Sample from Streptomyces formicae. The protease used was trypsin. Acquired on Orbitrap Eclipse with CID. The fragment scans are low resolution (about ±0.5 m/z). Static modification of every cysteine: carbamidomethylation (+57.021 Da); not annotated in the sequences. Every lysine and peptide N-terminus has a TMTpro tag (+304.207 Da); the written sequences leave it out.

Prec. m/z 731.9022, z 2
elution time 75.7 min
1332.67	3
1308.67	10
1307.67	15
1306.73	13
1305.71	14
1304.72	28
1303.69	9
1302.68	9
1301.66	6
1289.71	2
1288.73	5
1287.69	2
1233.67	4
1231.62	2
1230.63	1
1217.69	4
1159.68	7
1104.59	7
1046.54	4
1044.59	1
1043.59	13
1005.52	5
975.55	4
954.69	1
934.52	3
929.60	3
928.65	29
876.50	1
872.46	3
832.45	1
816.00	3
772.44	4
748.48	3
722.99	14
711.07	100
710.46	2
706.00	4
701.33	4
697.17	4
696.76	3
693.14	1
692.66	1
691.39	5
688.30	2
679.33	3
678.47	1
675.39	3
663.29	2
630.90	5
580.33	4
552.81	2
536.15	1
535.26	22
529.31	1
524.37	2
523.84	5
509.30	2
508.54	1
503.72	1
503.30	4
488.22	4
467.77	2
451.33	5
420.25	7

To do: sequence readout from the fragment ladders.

The neutral mass calculated from the precursor m/z 731.9022 and charge 2+ is 1461.790 Da.

y ions, from the C-terminus, starting at water plus a proton (19.018):
y 772.44: +753.42 = a gap, not read here
y 928.65: +156.21 = a gap that may be R, or G + V (this step gives no order)
y 1043.59: +114.94 = D
How far from the last y ion to MH+? 419.21 = D with the terminal +304.21

b ladder, read from the N-terminal end, beginning with a proton (1.007):
b1 420.25: +419.24 = D with the terminal +304.21
b2 535.26: +115.01 = D
b 691.39: +156.13 = a gap that may be R, or G + V (this step gives no order)
b 748.48: +57.09 = G
b 934.52: +186.04 = W
b 1005.52: +71.00 = A
b 1104.59: +99.07 = V
b 1217.69: +113.10 = L/I
b 1288.73: +71.04 = A
Last b ion to whole peptide (MH+, less water): 156.06 = R

What the steps support is DD<156.13>GWAVLAR; they leave the rest open. Mass does not tell L from I, so L stands for either.

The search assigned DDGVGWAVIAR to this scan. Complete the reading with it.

Gap 156.13 -> GV (156.090)
Total: 1461.790 Da calculated, 1461.790 Da from the precursor.

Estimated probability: 99%
Matched peaks: 772.44 (y7), 928.65 (y9), 1043.59 (y10), 420.25 (b1), 535.26 (b2), 691.39 (b4), 748.48 (b5), 934.52 (b6), 1005.52 (b7), 1104.59 (b8), 1217.69 (b9), 1288.73 (b10), 722.99 (parent-18^2+), 536.15 (b2 M+1), 929.60 (y9 M+1), 1044.59 (y10 M+1), 1289.71 (b10 M+1)